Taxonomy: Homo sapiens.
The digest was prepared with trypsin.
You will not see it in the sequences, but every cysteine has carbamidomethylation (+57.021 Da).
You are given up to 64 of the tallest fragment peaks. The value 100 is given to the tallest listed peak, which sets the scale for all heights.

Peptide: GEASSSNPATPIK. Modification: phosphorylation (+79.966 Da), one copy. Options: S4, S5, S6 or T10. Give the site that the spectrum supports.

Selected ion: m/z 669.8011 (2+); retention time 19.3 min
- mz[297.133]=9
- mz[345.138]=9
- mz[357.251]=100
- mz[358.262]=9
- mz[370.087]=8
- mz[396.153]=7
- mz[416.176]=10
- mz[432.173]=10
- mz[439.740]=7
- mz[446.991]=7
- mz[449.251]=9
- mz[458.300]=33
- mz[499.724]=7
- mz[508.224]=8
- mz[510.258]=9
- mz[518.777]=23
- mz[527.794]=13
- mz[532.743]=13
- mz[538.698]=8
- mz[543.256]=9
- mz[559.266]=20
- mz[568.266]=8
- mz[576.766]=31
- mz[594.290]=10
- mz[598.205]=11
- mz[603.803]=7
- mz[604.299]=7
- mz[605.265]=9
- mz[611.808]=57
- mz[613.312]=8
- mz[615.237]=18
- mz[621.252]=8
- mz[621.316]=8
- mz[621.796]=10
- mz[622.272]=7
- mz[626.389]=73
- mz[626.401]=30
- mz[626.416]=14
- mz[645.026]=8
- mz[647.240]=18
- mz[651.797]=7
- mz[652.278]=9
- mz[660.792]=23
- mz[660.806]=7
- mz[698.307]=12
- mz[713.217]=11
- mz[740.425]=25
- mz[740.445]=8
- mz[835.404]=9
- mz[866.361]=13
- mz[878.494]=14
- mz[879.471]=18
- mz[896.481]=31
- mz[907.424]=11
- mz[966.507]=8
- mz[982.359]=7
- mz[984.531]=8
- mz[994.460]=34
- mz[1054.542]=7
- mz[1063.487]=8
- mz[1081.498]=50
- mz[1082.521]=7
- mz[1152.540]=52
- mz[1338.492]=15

S6, not S5, is consistent with b5 at 432.173 and y8 at 907.424. The ions b5 at 432.173, y8 at 907.424 and y9 at 994.460 fit S6 and not S4. Evidence: y4 at 458.300, y6 at 626.389 and y7 at 740.425. Fits S6. Does not fit T10. Site assignment: S6 (GEASSS[Phospho]NPATPIK).

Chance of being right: 0.95
Peak labels: {"357.251": "y3", "458.300": "y4", "626.389": "y6", "740.425": "y7", "907.424": "y8", "994.460": "y9", "1081.498": "y10", "1152.540": "y11", "576.766": "y11 2+", "345.138": "b4", "432.173": "b5", "713.217": "b7", "982.359": "b10", "896.481": "y9-H3PO4", "1063.487": "y10-H2O", "532.743": "y10-NH3 2+", "1054.542": "y11-H3PO4", "568.266": "y11-NH3 2+", "615.237": "b7-H3PO4", "660.792": "precursor-H2O 2+"}